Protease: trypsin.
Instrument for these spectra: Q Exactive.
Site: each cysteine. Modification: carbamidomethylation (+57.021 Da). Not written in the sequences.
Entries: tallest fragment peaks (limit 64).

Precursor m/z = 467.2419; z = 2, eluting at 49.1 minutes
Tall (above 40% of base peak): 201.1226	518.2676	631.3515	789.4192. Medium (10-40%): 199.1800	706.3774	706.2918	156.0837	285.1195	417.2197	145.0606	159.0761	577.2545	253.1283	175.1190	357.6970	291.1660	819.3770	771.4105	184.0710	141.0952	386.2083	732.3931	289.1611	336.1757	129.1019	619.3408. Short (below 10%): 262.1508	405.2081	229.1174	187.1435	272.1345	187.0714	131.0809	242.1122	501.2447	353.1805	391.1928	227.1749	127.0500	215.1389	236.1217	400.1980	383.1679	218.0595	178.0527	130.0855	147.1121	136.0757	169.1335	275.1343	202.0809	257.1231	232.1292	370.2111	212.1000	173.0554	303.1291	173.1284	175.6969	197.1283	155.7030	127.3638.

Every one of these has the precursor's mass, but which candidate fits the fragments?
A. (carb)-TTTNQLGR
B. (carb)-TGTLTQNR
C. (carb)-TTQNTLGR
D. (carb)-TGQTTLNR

(carb)-TGTLTQNR, choice B. Series b and y, matched ions: 3 for A, 10 for B, 3 for C and 6 for D.

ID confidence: high
Peak annotations: 175.1190: y1, 289.1611: y2, 417.2197: y3, 518.2676: y4, 631.3515: y5, 732.3931: y6, 789.4192: y7, 145.0606: b1, 202.0809: b2, 303.1291: b3, 272.1345: y2-NH3, 501.2447: y4-NH3, 357.6970: y6-H2O^2, 771.4105: y7-H2O, 386.2083: y7-H2O^2, 184.0710: b2-H2O, 285.1195: b3-H2O, 275.1343: a3, 131.0809: internal-GT-CO, 159.0761: internal-GT, 187.1435: internal-TL-CO, 197.1283: internal-TL-H2O, 215.1389: internal-TL